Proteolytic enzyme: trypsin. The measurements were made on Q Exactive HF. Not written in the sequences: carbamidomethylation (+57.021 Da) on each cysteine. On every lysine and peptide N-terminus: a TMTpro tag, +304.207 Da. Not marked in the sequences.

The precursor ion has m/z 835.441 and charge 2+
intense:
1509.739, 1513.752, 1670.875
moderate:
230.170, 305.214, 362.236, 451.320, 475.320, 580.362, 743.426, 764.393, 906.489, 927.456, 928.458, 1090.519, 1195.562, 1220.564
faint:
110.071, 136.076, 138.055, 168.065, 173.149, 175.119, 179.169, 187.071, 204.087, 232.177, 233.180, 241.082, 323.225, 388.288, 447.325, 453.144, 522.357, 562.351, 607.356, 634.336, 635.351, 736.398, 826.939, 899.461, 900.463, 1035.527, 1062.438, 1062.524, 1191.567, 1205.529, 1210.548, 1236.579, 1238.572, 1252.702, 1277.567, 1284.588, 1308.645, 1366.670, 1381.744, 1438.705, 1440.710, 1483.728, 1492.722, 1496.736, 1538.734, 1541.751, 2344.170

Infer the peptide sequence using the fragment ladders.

Precursor neutral mass is 1668.867 Da (m/z 835.441, charge state 2+).

The y ladder begins at 19.018 (water plus a proton) and is read from the C-terminus:
y1 451.320: +432.302 = K(+304.21)
y2 580.362: +129.042 = E
y3 743.426: +163.064 = Y
y4 906.489: +163.063 = Y
y5 1035.527: +129.038 = E
y6 1195.562: +160.035 = C(+57.02)
y7 1308.645: +113.083 = L/I
MH+ exceeds the last y ion by 361.23, corresponding to G with the terminal +304.21

b-ion ladder, read starting at the N-terminus, from a single proton (1.007):
b1 362.236: +361.229 = G with the terminal +304.21
b2 475.320: +113.084 = L/I
b3 635.351: +160.031 = C(+57.02)
b4 764.393: +129.042 = E
b5 927.456: +163.063 = Y
b6 1090.519: +163.063 = Y
How far from the last b ion to MH+ minus water? 561.35 = a gap, perhaps E + K(+304.21)

Answer: the peptide is GICEYYEK, with calculated mass 1668.868 Da. The steps do not tell L from I, so the letters chosen there are not shown by the ladders.

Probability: 0.99
Interpreted peaks:
- 136.08: imm. Y
- 305.21: tag ion
- 362.24: b1+
- 447.33: a2+
- 451.32: y1+
- 453.14: int(CEY)
- 475.32: b2+
- 562.35: y2-H2O+
- 580.36: y2+
- 607.36: a3+
- 635.35: b3+
- 736.40: a4+
- 743.43: y3+
- 764.39: b4+
- 899.46: a5+
- 906.49: y4+
- 927.46: b5+
- 928.46: b5+ 13C
- 1035.53: y5+
- 1062.52: a6+
- 1090.52: b6+
- 1195.56: y6+
- 1308.65: y7+